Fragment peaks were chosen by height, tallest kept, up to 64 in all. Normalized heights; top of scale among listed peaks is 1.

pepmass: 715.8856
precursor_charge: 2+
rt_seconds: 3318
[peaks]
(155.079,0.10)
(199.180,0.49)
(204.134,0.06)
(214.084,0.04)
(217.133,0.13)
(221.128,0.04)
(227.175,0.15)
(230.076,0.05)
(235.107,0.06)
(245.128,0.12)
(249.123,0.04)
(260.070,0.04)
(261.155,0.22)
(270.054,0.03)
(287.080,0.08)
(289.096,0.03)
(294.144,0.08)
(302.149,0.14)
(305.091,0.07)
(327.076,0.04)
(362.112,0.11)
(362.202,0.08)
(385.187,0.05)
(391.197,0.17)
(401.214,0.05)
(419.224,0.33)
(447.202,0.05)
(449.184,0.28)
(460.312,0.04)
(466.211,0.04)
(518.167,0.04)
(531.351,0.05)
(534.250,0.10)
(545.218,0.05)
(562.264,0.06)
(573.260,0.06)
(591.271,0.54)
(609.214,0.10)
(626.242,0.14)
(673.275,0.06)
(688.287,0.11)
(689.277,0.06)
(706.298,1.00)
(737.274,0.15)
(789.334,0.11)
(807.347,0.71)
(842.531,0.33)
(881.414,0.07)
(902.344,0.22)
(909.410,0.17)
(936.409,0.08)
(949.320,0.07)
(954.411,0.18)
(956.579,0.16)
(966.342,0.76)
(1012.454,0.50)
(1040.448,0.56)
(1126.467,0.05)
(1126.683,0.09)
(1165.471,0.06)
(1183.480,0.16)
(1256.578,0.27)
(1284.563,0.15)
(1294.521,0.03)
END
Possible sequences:
#1 (cam)-C(cam)SGINPTIALTVK, doubtful
Precursor neutral mass: 1429.757 Da
Marked peaks: 460.312 y4; 531.351 y5; 842.531 y8; 956.579 y9; 1126.683 y11; 305.091 b2; 362.112 b3; 287.080 b2-H2O

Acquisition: The biological material was derived from Schistosoma mansoni. The sample: material: esophageal fragment of adult worm; time: adult, 45 days after mouse infection. Proteolysis was carried out with trypsin. Recorded on Q Exactive HF.